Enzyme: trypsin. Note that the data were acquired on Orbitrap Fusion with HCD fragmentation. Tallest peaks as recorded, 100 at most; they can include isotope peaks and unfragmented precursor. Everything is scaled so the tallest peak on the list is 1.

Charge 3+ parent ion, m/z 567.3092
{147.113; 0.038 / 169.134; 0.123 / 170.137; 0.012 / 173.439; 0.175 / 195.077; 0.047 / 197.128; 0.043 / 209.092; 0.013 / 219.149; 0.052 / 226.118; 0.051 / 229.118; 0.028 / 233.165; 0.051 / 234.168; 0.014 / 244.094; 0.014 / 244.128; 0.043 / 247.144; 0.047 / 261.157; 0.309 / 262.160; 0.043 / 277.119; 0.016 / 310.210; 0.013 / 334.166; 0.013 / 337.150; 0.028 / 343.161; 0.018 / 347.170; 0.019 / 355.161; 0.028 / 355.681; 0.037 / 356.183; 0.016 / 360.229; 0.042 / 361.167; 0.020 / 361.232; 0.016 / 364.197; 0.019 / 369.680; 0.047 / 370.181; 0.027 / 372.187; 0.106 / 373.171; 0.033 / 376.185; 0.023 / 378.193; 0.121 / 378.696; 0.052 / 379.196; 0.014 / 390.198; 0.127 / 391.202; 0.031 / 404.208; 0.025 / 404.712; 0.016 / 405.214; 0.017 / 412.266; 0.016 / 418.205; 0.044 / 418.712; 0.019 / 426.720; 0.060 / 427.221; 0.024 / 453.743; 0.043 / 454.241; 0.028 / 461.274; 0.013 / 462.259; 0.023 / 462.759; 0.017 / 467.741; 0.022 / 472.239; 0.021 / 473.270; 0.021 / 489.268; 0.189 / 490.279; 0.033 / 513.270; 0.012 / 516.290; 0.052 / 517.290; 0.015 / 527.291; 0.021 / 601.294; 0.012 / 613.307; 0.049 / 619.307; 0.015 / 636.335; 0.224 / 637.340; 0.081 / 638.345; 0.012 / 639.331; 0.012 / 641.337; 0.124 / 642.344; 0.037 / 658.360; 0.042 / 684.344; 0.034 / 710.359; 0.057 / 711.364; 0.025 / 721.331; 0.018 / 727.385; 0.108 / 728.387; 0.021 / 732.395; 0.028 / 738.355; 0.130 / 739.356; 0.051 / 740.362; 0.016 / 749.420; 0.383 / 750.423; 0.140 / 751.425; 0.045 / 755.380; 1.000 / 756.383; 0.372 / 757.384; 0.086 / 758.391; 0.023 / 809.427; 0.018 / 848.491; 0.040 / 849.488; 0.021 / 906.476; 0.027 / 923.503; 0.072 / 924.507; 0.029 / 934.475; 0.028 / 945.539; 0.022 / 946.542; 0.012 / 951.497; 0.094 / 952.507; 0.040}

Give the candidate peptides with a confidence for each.
AAIRDNNPVIFVENK
Probability correct: 0.99

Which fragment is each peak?
755.380 b7 | 749.420 y6 | 756.383 b7+i | 261.157 y2 | 636.335 y5 | 489.268 y4 | 750.423 y6+i | 738.355 b7-17 | 390.198 y3 | 641.337 b6 | 169.134 internal-PV-28 | 378.193 b7^2 | 727.385 a7 | 372.187 y3-18 | 951.497 b9 | 757.384 b7+2i | 637.340 y5+i | 923.503 a9 | 426.720 b8^2 | 378.696 b7^2+i | 219.149 internal-FV-28 | 739.356 b7-17+i | 369.680 b7-17^2 | 247.144 internal-FV | 751.425 y6+2i | 418.205 b8-17^2 | 197.128 internal-PV | 262.160 y2+i | 244.128 y2-17 | 360.229 internal-VIF | 848.491 y7 | 952.507 b9+i | 147.113 y1 | 642.344 b6+i | 373.171 y3-17 | 391.202 y3+i | 924.507 a9+i | 732.395 y6-17 | 934.475 b9-17 | 229.118 internal-VE | 370.181 b7-17^2+i | 427.221 b8^2+i | 376.185 internal-FVE | 758.391 b7+3i | 467.741 b9-17^2 | 945.539 y8 | 473.270 y8^2 | 849.488 y7+i | 472.239 y4-17 | 728.387 a7+i | 527.291 b5 | 343.161 internal-VEN | 740.362 b7-17+2i | 361.232 internal-VIF+i | 412.266 b4 | 619.307 y5-17 | 244.094 internal-EN | 379.196 b7^2+2i | 310.210 internal-PVI | 946.542 y8+i | 638.345 y5+2i | 170.137 internal-PV-28+i

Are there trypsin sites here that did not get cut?
Yes, 1: after R4.

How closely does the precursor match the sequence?
Theoretical m/z = 567.3090, thus error = +0.3 ppm.

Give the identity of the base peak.
m/z 755.380 is labelled b7, which refers to the first 7 residues (AAIRDNN), charge 1+.

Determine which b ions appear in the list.
b4, b5, b6, b7, b8 and b9.